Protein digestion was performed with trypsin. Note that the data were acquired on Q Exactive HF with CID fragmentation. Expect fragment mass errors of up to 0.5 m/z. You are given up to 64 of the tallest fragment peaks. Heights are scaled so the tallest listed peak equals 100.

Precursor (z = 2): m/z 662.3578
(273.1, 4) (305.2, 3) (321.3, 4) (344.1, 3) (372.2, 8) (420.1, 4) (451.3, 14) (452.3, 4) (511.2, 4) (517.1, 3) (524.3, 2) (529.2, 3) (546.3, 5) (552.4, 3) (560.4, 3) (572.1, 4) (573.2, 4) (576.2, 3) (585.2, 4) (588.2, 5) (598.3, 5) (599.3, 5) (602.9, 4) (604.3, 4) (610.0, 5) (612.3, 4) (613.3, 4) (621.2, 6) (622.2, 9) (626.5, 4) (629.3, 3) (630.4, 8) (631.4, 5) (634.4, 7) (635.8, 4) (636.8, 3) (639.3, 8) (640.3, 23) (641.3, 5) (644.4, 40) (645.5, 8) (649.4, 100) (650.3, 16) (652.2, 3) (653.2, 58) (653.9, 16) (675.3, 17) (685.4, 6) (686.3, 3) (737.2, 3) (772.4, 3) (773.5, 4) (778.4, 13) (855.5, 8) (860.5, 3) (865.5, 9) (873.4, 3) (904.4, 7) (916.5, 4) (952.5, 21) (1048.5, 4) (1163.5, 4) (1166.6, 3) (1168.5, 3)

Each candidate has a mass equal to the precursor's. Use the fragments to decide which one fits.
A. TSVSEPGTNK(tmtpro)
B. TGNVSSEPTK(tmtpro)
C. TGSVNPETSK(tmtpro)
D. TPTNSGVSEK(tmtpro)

Result: B, TGNVSSEPTK(tmtpro). b and y ions matched to peaks: 3 for A, 13 for B, 6 for C and 3 for D.

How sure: 99%
Explained peaks:
273.1 → b3
344.1 → a4
372.2 → b4
451.3 → y1
452.3 → y1 13C
529.2 → b6-NH3
546.3 → b6
552.4 → y2
649.4 → y3
650.3 → y3 13C
653.2 → p-H2O^2
675.3 → b7
772.4 → b8
778.4 → y4
865.5 → y5
873.4 → b9
952.5 → y6